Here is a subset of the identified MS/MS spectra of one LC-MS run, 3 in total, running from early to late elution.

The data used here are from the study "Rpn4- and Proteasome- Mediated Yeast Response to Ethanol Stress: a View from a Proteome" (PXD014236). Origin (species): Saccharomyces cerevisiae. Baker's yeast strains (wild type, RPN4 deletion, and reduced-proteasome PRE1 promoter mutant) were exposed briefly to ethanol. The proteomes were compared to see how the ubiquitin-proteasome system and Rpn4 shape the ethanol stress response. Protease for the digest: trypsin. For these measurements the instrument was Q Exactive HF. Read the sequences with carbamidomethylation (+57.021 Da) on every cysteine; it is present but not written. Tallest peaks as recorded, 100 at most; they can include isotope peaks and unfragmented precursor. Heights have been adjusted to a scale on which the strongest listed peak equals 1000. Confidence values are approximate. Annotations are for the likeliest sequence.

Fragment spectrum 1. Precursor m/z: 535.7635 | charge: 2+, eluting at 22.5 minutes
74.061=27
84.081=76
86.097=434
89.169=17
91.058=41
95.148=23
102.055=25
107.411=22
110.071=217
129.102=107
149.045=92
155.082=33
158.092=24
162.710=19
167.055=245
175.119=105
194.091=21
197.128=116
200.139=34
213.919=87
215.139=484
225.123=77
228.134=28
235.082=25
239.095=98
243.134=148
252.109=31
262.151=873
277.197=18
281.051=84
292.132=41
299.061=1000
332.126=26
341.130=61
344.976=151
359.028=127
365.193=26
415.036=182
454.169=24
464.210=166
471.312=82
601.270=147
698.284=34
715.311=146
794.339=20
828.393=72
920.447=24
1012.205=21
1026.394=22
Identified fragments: 86.097 imm L/I, 102.055 a1, 110.071 imm H, 158.092 y1-NH3, 175.119 y1, 200.139 LN-CO internal, 215.139 a2, 225.123 b2-H2O, 228.134 LN internal, 243.134 b2, 252.109 NH internal, 262.151 y2, 292.132 y5-H2O++, 365.193 LNH internal, 454.169 NHSD internal, 464.210 y4, 601.270 y5, 698.284 y6-NH3, 715.311 y6, 828.393 y7
Assignment: ELLNHSDSR (firm, 99%)

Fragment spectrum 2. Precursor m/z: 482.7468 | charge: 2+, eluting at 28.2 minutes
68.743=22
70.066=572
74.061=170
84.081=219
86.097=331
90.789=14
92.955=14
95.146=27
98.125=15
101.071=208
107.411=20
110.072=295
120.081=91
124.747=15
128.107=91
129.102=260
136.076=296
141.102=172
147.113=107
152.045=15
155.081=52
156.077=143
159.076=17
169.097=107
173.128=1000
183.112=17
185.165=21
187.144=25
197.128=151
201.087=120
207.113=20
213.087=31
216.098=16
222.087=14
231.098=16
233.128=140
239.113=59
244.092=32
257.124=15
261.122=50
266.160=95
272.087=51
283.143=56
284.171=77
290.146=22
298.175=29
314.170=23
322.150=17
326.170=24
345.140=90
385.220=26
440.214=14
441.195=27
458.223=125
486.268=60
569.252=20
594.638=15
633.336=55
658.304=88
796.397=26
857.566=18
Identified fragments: 70.066 imm P, 74.061 imm T, 84.081 imm K-NH3, 110.072 imm H, 120.081 imm F, 129.102 y1-H2O, 136.076 imm Y, 141.102 a2, 147.113 y1, 169.097 b2, 266.160 y2-H2O, 284.171 y2, 385.220 y3, 486.268 y4, 633.336 y5, 796.397 y6
Assignment: APYFTTHK (good, 95%)

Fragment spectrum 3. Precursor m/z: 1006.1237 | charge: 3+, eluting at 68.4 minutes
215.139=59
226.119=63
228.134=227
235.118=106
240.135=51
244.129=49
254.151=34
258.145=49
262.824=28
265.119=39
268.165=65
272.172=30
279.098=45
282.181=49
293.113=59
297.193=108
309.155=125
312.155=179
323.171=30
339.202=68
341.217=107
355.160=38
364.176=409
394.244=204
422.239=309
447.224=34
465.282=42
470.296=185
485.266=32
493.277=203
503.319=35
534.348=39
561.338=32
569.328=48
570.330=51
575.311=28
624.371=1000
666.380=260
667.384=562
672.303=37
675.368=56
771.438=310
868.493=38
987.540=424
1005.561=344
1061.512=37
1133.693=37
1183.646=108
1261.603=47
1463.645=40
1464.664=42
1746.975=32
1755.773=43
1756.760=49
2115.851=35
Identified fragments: 228.134 b2, 341.217 b3, 503.319 y4, 675.368 y6, 1061.512 y9, 1261.603 y11, 1463.645 y13, 1755.773 y15
Assignment: NLLTNTPVDYEYESDAEEEQGDKDIK with an M+1 precursor (good, 90%)